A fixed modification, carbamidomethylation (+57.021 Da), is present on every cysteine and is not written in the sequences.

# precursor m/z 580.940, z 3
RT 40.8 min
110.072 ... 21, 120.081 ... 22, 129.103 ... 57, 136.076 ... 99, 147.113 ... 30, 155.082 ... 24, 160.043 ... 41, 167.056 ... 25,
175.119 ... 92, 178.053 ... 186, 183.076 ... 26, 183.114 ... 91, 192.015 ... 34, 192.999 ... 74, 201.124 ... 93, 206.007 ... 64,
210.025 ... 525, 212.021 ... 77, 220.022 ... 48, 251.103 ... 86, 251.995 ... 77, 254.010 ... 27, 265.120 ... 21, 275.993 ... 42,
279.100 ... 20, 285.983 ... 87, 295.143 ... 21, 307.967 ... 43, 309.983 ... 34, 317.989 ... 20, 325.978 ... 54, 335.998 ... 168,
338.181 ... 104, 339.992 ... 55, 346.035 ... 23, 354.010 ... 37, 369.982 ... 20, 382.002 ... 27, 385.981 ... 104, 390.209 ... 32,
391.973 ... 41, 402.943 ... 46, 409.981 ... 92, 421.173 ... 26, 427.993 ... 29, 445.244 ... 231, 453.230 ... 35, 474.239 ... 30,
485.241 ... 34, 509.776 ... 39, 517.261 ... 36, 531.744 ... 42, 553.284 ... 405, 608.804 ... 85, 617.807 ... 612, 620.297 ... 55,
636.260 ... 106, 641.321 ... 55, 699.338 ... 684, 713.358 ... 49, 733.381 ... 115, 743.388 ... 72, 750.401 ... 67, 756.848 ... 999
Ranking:
1. EVDYESERLTENTR: 99%
Modified residues: none
Intensity explained: 56%
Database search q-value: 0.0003
Taxon: Chlamydomonas reinhardtii
Precursor neutral mass: 1739.798 Da
Order not shown by the fragments: E1-V2, T10-E11, N12-T13
Fragment assignments: 175.119 [y1], 390.209 [y3], 620.297 [y5], 733.381 [y6], 445.244 [y7^2+], 509.776 [y8^2+], 553.284 [y9^2+], 617.807 [y10^2+], 699.338 [y11^2+], 756.848 [y12^2+], 636.260 [b5], 608.804 [y10-H2O^2+], 201.124 [a2], 251.103 [internal-DY-CO], 279.100 [internal-DY], 136.076 [Y immonium]

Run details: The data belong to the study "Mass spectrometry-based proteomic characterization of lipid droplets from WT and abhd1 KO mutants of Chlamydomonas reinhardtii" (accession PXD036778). Taxon: Chlamydomonas reinhardtii. Lipid droplets were isolated from nitrogen-starved Chlamydomonas reinhardtii wild type and two abhd1 insertional knockout mutants. Label-free proteomics compares the LD protein composition between the mutants and wild type, with three replicates each. Conditions of this sample: material: isolated lipid droplets; treatment: nitrogen starvation; genotype: abhd1-1 knockout. Peptides were generated by digestion with trypsin. Mass spectrometer used: Q Exactive HF.